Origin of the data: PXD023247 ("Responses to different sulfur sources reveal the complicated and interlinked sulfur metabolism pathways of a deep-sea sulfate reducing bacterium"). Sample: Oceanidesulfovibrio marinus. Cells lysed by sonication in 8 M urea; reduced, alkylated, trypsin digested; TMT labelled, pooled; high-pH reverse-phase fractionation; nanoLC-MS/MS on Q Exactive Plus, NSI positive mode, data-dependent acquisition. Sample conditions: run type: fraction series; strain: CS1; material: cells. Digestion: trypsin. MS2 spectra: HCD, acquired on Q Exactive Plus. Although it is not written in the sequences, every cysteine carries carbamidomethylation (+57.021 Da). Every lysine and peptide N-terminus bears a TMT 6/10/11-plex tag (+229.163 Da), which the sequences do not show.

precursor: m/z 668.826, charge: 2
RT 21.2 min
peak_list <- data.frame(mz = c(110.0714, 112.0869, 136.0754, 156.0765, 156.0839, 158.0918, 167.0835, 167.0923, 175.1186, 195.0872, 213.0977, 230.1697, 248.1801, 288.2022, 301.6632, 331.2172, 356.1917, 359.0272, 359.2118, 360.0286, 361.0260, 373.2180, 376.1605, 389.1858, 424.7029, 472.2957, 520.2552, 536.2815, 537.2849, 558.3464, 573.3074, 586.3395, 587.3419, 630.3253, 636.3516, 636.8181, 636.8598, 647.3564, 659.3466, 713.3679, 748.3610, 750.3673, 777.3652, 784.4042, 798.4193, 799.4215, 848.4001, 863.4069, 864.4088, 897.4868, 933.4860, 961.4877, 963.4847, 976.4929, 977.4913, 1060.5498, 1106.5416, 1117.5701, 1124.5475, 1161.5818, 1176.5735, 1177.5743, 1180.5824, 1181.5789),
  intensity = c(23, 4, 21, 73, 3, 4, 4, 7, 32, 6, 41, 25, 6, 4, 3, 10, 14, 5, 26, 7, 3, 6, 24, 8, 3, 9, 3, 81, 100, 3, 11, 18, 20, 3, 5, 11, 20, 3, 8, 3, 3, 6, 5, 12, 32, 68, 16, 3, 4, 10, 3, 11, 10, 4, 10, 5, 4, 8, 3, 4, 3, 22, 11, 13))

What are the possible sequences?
{"EVDGM(ox)AIYGH": "99%"}

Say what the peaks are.
156.08 (y1), 213.10 (y2), 376.16 (y3), 359.21 (b1), 573.31 (b3), 630.33 (b4), 777.37 (b5), 848.40 (b6), 961.49 (b7), 1124.55 (b8), 1181.58 (b9), 195.09 (y2-H2O), 713.37 (b5-CH4SO), 784.40 (b6-CH4SO), 897.49 (b7-CH4SO), 1060.55 (b8-CH4SO), 1106.54 (b8-H2O), 1117.57 (b9-CH4SO), 331.22 (a1), 933.49 (a7), 389.19 (internal-GM(ox)AI), 110.07 (imm H), 136.08 (imm Y), 230.17 (intact tag)